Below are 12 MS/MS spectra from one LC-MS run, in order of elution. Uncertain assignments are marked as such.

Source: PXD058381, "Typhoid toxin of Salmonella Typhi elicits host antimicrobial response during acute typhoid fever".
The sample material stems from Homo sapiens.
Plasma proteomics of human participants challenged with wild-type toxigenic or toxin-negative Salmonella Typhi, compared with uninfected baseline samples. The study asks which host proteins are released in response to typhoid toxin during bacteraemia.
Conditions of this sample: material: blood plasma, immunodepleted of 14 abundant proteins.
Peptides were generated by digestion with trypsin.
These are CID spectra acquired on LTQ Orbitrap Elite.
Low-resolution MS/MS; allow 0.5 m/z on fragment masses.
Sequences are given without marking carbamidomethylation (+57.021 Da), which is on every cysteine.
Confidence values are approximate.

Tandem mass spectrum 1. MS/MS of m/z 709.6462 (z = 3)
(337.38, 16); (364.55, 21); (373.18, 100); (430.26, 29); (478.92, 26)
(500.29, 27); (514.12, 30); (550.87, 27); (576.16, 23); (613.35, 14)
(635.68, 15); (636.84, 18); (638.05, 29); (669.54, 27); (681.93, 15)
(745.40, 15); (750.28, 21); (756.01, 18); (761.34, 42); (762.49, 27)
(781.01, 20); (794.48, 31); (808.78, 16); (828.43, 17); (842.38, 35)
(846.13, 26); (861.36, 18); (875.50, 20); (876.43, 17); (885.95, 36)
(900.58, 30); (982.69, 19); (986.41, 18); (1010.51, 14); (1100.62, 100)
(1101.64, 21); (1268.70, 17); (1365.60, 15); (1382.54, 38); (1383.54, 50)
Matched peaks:
373.18 b5++
430.26 b6++
478.92 b7++
514.12 b8++
550.87 y11++
576.16 y5
613.35 b4-NH3
745.40 b5
761.34 y8
762.49 y8 iso1
842.38 b6-NH3
875.50 y9
986.41 y10-NH3
1010.51 b8-NH3
1100.62 y11
1101.64 y11 iso1
1268.70 y13
1365.60 y14-NH3
1382.54 y14
Possible identities: {"(+27.99)-RRECDNPAPQNGGASCPGR": "40%", "another sequence or form": "60%"}

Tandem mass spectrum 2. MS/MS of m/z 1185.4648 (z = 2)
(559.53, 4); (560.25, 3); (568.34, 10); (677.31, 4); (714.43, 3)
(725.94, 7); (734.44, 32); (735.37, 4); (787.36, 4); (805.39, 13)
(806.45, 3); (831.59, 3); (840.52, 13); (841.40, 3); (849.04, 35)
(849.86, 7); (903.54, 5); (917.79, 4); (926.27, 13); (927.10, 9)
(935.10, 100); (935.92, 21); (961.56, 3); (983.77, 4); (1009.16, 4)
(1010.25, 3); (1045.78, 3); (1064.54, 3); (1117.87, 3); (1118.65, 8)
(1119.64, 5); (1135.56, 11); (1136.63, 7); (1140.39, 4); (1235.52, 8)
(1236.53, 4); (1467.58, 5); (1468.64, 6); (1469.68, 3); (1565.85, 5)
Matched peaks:
734.44 y12++
787.36 y6-H2O
805.39 y6
806.45 y6 iso1
849.04 y14++
935.10 y16++
1118.65 y9-NH3
1119.64 y9-NH3 iso1
1135.56 y9
1136.63 y9 iso1
1235.52 b11
1236.53 b11 iso1
1467.58 y12
Possible identities: {"LLCN(+0.98)GDNDCGDQSDEANCRR": "85%", "another sequence or form": "15%"}
Molecular formula: C87H140N32O40S3 | Bonds covered: 5 of 19 | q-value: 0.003

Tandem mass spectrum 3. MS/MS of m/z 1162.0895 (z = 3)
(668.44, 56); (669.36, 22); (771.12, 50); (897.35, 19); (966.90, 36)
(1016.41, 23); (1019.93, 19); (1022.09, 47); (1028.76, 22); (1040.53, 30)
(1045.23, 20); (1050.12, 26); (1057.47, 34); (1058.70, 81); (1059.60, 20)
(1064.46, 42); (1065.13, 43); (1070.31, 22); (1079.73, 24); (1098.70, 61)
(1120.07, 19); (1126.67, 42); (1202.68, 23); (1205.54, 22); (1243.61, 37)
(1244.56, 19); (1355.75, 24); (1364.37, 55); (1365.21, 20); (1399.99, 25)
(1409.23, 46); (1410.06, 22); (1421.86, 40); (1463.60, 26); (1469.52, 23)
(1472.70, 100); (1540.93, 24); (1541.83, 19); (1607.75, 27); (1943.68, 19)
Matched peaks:
668.44 y5
669.36 y5 iso1
771.12 y11++
897.35 y7
1028.76 y16++
1040.53 y8-NH3
1057.47 y8
1070.31 y25+++ or y17-H2O++
1202.68 y19++
1243.61 y9
1244.56 y9 iso1
1364.37 y21++
1421.86 y22++
1540.93 y24++ or y11
1943.68 b16
Possible identities: {"CDQHTDCYSCTANTNDCHWCNDHCVPR with an M+1 precursor": "25%", "CDQHTDCYSCTANTN(+0.98)DCHWCNDHCVPR": "25%", "CDQHTDCYSCTAN(+0.98)TNDCHWCNDHCVPR": "20%", "CDQHTDCYSCTANTNDCHWCN(+0.98)DHCVPR": "10%", "another sequence or form": "20%"}

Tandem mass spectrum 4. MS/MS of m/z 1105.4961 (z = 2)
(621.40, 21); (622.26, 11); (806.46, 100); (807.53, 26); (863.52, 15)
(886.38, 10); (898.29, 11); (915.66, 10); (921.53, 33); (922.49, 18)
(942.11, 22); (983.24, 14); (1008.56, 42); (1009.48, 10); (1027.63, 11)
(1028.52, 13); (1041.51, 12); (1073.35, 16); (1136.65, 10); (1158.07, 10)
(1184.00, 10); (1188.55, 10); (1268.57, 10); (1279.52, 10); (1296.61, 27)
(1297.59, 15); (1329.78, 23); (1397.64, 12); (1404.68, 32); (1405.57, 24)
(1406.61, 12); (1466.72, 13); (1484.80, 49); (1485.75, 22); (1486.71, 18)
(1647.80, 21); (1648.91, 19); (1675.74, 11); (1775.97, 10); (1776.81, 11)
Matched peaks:
621.40 y5
622.26 y5 iso1
806.46 y7
807.53 y7 iso1
898.29 y15++
921.53 y8
922.49 y8 iso1
1008.56 y9
1009.48 y9 iso1
1027.63 y18++
1136.65 y10
1279.52 y11-NH3
1296.61 y11
1297.59 y11 iso1
1397.64 y12
1404.68 b13
1405.57 b13 iso1
1466.72 y13-H2O
1484.80 y13
1485.75 y13 iso1
1647.80 y14
1648.91 y14 iso1
1775.97 b16
Possible identities: {"VGATSFYSTCQSN(+0.98)GKWSNSK": "95%"}
Molecular formula: C94H140N26O34S | Bonds covered: 12 of 19 | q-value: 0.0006

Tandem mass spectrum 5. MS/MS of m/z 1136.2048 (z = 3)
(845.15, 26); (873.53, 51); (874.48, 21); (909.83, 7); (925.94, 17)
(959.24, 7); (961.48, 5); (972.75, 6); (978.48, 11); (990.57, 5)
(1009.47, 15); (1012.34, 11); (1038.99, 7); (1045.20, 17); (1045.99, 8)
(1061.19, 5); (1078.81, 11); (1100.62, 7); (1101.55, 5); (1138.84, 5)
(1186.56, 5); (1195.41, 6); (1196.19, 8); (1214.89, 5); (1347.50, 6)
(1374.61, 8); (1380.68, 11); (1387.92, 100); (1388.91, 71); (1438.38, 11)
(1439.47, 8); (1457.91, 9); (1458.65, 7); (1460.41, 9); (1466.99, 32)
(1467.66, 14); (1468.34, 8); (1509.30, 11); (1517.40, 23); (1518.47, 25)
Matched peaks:
845.15 y14++
925.94 y23+++
961.48 y8
978.48 y25+++
1009.47 y17++
1012.34 y26+++
1045.20 y18++
1186.56 y20-H2O++
1347.50 b24++
1387.92 y23++ or b25-NH3++
1460.41 b14 or b26++
1466.99 y25++
Possible identities: {"ATTVTGTPCQDWAAQ(+0.98)EPHRHSIFTPETNPR": "30%", "ATTVTGTPCQDWAAQEPHR(+0.98)HSIFTPETNPR": "20%", "ATTVTGTPCQDWAAQEPHRHSIFTPETNPR with an M+1 precursor": "20%", "ATTVTGTPCQDWAAQEPHRHSIFTPETN(+0.98)PR": "5%", "another sequence or form": "25%"}

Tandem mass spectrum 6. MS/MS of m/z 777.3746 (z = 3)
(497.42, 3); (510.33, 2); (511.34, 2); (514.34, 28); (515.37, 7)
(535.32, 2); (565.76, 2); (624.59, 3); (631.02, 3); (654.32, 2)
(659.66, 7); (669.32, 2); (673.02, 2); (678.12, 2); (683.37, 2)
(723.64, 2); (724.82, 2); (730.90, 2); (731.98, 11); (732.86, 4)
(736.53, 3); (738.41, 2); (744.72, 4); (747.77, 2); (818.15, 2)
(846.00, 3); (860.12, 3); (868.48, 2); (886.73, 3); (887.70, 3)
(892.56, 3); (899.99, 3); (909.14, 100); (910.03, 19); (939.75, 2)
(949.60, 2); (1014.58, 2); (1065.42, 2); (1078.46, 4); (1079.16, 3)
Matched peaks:
514.34 y4
515.37 y4 iso1
846.00 y13++
909.14 b14++
1078.46 b17++
Possible identities: {"(+27.99)-NPDRELRPWCFTTDPNKR": "30%", "another sequence or form": "70%"}

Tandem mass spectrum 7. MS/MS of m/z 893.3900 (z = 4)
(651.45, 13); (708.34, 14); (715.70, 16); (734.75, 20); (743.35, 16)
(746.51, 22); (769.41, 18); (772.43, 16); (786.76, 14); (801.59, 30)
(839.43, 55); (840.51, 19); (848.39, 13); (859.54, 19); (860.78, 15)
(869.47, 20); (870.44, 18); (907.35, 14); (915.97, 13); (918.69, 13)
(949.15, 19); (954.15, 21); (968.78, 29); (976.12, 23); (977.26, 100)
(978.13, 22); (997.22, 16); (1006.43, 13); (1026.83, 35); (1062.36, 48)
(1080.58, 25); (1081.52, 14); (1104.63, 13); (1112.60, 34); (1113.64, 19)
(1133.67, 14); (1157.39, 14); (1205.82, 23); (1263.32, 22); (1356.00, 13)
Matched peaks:
772.43 y8
839.43 y17++
869.47 y9
977.26 y19++
1026.83 y20++
1062.36 y21++
1080.58 y11
1081.52 y11 iso1
1112.60 y22++
1205.82 y24++
1263.32 y25++
1356.00 y26++
Possible identities: {"QCRPNGM(+15.99)WDGETAVCDN(+0.98)GAGHCPNPGISLGAVR": "75%", "QCRPNGM(+15.99)WDGETAVCDNGAGHCPN(+0.98)PGISLGAVR": "10%", "another sequence or form": "15%"}
The site of the modification is ambiguous.

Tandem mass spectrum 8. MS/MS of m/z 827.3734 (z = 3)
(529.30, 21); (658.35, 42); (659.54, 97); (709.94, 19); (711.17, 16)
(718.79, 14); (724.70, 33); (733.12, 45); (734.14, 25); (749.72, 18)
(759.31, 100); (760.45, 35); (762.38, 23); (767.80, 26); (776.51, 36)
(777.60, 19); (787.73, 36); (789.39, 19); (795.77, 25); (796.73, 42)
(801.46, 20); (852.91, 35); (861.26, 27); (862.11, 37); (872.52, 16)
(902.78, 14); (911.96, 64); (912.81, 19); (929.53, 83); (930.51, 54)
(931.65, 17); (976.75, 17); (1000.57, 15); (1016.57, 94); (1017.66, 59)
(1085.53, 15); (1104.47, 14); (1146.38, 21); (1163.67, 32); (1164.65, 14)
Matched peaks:
529.30 y5
658.35 y6
659.54 b12++
733.12 b13++
759.31 y7
760.45 y7 iso1
776.51 b14++
801.46 b7
872.52 y8
911.96 b17++
929.53 y9
930.51 y9 iso1
976.75 b18++
1000.57 b9-NH3
1016.57 y10
1017.66 y10 iso1
1163.67 y11
1164.65 y11 iso1
Possible identities: {"MGIQHAYSENADFSGLTEDN(-17.03)GLK": "70%", "another sequence or form": "30%"}

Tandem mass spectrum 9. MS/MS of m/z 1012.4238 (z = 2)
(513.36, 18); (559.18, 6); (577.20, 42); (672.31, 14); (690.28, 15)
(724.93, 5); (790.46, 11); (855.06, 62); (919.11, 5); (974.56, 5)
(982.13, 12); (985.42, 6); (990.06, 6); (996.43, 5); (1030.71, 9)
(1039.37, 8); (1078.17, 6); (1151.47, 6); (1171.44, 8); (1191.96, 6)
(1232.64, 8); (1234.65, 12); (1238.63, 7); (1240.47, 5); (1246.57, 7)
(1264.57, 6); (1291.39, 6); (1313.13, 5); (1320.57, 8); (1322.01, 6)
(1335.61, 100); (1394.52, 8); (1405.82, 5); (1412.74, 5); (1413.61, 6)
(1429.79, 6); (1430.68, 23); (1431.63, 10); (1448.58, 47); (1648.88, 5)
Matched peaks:
724.93 y12++
790.46 y6
855.06 y14++
974.56 y8
1234.65 b10
1246.57 y10-NH3
1320.57 y11
1394.52 b11
1430.68 y12-H2O
1431.63 y12-H2O iso1
1448.58 y12
Possible identities: {"(+27.99)-WTPYQGCEALCCPEPK": "40%", "another sequence or form": "60%"}

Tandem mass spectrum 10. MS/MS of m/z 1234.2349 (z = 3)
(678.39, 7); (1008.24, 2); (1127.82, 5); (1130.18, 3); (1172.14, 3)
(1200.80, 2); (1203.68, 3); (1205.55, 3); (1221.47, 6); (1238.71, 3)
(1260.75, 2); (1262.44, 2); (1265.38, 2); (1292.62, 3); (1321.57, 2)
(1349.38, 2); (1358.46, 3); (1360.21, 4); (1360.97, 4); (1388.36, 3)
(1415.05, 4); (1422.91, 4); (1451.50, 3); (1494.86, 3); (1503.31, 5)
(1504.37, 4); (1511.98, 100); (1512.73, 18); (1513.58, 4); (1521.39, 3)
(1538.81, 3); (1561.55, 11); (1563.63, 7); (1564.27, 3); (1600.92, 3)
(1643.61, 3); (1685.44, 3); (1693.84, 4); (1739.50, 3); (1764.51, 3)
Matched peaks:
678.39 b6
1203.68 b11
1292.62 y21++
1349.38 b23++
1511.98 y25++
1561.55 y26++
Possible identities: {"ADKTYVPPPFSQDLFTFHADMCQSQNEELQR with an M+1 precursor": "50%", "ADKTYVPPPFSQDLFTFHADMCQSQN(+0.98)EELQR": "15%", "ADKTYVPPPFSQDLFTFHADMCQSQNEELQ(+0.98)R": "10%", "ADKTYVPPPFSQDLFTFHADMCQ(+0.98)SQNEELQR": "5%", "another sequence or form": "20%"}

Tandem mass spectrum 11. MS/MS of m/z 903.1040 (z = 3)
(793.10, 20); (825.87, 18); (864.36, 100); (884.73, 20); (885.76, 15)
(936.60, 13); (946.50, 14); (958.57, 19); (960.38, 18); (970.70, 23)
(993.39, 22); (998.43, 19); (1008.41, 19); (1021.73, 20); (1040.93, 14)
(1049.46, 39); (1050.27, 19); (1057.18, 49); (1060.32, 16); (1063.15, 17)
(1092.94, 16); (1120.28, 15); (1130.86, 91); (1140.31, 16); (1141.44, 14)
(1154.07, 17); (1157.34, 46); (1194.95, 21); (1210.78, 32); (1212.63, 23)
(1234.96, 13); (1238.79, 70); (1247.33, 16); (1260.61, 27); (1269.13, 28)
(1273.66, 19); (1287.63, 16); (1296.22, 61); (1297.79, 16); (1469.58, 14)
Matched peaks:
793.10 b13++
864.36 b21+++
993.39 b16++
1049.46 b17++
1057.18 y17++
1092.94 b18++
1130.86 y18++
1157.34 b19++
1238.79 b20++
1269.13 y20++
Possible identities: {"VANYFDW(+31.99)ISYHVGRPFISQYNV": "25%", "another sequence or form": "75%"}

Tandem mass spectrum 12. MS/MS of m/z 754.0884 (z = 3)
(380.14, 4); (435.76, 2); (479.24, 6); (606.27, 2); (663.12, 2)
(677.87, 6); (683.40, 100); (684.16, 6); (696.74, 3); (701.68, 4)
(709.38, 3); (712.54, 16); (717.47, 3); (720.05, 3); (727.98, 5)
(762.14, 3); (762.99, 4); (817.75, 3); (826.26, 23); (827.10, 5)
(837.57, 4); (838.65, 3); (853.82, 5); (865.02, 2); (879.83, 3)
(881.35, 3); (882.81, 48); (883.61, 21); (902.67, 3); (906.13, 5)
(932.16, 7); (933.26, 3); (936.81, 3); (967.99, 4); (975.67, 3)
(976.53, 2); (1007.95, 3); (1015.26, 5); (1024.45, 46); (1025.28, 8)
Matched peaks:
380.14 b4-H2O
479.24 b5-H2O
663.12 y11++
683.40 y18+++
712.54 y12++
762.14 y13++
826.26 y14++
837.57 b8
882.81 y15++
932.16 y16++
975.67 y17++
1024.45 y18++
Possible identities: {"(+27.99)-GQPSVLQVVNLPIVERPVCK": "80%", "another sequence or form": "20%"}